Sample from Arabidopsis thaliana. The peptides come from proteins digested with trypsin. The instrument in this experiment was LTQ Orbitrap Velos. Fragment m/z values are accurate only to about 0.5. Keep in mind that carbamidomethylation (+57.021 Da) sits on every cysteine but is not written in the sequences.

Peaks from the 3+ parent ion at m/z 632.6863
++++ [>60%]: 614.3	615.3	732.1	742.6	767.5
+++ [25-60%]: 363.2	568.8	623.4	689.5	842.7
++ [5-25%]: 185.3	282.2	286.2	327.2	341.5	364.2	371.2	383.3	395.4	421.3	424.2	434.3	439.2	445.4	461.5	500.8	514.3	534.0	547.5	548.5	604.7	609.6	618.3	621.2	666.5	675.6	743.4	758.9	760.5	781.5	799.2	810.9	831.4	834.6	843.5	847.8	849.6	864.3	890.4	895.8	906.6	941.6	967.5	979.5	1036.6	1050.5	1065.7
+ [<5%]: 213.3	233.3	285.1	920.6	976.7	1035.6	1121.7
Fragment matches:
213.3 b(2)
282.2 b(3)-H2O
363.2 y(3)
364.2 y(3) M+1
395.4 b(4)-H2O
434.3 y(4)
547.5 y(5)
568.8 b(12)²⁺
604.7 b(13)²⁺
618.3 y(6)
666.5 b(15)-H2O²⁺
675.6 b(15)²⁺
689.5 y(7)
732.1 b(16)²⁺
742.6 y(16)²⁺
760.5 y(8)
767.5 b(17)²⁺
799.2 y(17)²⁺
810.9 b(18)²⁺
831.4 y(9)
842.7 y(18)²⁺
906.6 b(9)-NH3
1065.7 b(11)
Call: VLSLPDAVQAAAAAAIASEK
Est. probability: 99%
Close rivals: -
Modified residues: none
Molecular formula: C83H142N22O28
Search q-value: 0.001
Observed mass: 1895.037 Da